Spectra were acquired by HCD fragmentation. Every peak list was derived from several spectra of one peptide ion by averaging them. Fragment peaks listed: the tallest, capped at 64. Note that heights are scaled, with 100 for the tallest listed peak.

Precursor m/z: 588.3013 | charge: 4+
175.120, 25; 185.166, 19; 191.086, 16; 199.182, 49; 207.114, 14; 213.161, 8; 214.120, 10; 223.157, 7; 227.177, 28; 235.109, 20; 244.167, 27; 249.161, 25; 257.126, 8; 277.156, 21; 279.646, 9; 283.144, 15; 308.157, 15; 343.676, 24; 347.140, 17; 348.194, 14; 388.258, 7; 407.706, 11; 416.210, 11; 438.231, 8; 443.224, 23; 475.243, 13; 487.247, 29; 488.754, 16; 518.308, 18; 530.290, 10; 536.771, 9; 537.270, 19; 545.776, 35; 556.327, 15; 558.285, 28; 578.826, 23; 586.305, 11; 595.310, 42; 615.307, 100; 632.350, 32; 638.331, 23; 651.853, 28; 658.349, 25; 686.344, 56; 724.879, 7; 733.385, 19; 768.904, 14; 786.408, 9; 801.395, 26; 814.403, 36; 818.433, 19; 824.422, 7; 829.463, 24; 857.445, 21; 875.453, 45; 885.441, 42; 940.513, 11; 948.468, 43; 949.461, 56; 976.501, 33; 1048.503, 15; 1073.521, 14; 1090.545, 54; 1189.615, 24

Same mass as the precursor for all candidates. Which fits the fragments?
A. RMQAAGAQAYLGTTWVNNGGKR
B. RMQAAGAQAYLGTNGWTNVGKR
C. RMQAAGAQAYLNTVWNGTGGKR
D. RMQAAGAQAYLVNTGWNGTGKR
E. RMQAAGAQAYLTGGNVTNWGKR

Answer: D

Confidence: almost certain
Assignments: b6 615.31, b7 686.34, y10 1090.55, y8 875.45, y11²⁺ 595.31, b9 885.44, b8 814.40, y10²⁺ 545.78, y9 976.50, y6 632.35, b4 487.25, y12²⁺ 651.85, b5 558.29, a7 658.35, int(YL-CO) 249.16, y1 175.12, y11 1189.62, b7²⁺ 343.68, b9²⁺ 443.22, int(YL) 277.16, y8-H2O 857.45, int(AY) 235.11, int(LV-CO) 185.17, y7 818.43, y13²⁺ 733.39, y5 518.31, y9²⁺ 488.75, b6²⁺ 308.16, b10 1048.50, int(AYL) 348.19, y14²⁺ 768.90, y10-NH3 1073.52, int(AY-CO) 207.11, b3 416.21, y11-H2O²⁺ 586.31, b8²⁺ 407.71, int(VN) 214.12, a5 530.29, b5²⁺ 279.65, a8 786.41, y10-H2O²⁺ 536.77, int(LV) 213.16, y8²⁺ 438.23, int(GAQ) 257.13, y15-NH3²⁺ 824.42, y13-NH3²⁺ 724.88